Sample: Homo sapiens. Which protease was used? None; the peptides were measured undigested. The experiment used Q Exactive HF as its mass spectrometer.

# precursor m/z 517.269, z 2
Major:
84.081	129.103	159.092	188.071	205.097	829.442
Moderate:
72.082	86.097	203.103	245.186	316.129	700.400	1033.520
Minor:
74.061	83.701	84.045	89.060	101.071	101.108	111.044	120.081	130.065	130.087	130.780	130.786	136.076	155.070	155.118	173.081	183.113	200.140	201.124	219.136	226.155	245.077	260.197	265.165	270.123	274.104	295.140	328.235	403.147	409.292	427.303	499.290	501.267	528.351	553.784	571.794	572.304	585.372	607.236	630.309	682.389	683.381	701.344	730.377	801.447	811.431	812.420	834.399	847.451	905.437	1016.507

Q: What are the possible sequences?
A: KAKVTGDEW [0.99]

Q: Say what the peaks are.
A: immonium V at 72.082, immonium T at 74.061, immonium E-H2O at 84.045, immonium K-NH3 at 84.081, a1 at 101.108, immonium W at 159.092, b2-NH3 at 183.113, b2 at 200.140, y1 at 205.097, internal TGD at 274.104, y2-H2O at 316.129, b3 at 328.235, internal TGDE at 403.147, b4-H2O at 409.292, b4 at 427.303, b5 at 528.351, b6 at 585.372, y5 at 607.236, b7-H2O at 682.389, b7 at 700.400, a8 at 801.447, b8-H2O at 811.431, b8-NH3 at 812.420, b8 at 829.442, y7 at 834.399, y8 at 905.437

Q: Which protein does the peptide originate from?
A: Glycogen [starch] synthase, muscle (GYS1, P13807), residues 50 to 58.